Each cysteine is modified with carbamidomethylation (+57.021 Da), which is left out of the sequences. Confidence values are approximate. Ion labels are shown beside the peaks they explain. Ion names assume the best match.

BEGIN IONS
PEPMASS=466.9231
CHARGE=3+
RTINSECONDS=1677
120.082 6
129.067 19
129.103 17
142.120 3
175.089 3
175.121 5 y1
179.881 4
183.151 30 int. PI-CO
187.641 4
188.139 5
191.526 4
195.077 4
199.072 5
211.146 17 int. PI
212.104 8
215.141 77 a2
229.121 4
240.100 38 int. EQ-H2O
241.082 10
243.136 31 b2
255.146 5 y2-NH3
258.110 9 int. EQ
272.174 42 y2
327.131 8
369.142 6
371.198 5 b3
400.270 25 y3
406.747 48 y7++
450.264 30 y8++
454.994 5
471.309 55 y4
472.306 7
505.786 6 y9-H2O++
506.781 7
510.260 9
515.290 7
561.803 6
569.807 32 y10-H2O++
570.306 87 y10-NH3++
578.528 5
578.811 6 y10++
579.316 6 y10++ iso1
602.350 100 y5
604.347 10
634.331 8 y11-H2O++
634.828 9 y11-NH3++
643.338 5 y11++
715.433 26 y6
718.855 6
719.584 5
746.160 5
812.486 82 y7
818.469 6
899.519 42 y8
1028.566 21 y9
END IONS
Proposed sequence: IEQESPIMAKPR
Confidence in the match: 99%
PTMs: none
Share of listed intensity explained: 82%
Cleavages seen: 11 of 11
Protein: ADP-ribosylation factor GTPase-activating protein 3 (ARFGAP3, Q9NP61)
Position in protein: 327-338
Precursor neutral mass: 1397.747 Da

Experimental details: Sample from Homo sapiens. Ion dissociation was performed by HCD.